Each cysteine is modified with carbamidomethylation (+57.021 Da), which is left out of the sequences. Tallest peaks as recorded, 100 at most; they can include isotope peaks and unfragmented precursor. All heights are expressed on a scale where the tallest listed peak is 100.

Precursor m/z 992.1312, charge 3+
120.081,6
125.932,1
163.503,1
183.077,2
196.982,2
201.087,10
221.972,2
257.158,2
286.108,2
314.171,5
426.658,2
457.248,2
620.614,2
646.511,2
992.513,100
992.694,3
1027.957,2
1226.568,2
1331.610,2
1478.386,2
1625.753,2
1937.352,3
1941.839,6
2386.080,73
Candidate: EALFQPSFLGMESCGIHETTFNSIMK - 60%
Observed mass: 2973.372 Da
Marked peaks:
y17+	1941.839
y18++	1027.957
y21+	2386.080
b2+	201.087
b3+	314.171
b2-H2O+	183.077
Imm-F	120.081

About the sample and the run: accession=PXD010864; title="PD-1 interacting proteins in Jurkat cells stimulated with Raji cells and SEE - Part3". The sample was prepared from Homo sapiens. Recorded for this sample: strain: Jurkat T cells with Raji B cells; material: cell lysate; extract: Strep-Tactin affinity purification of PD-1 complexes. Protein cleavage by trypsin. Acquisition instrument: Orbitrap Fusion Lumos. Processing: isotope clusters collapsed and converted to charge 1; other peaks left as measured.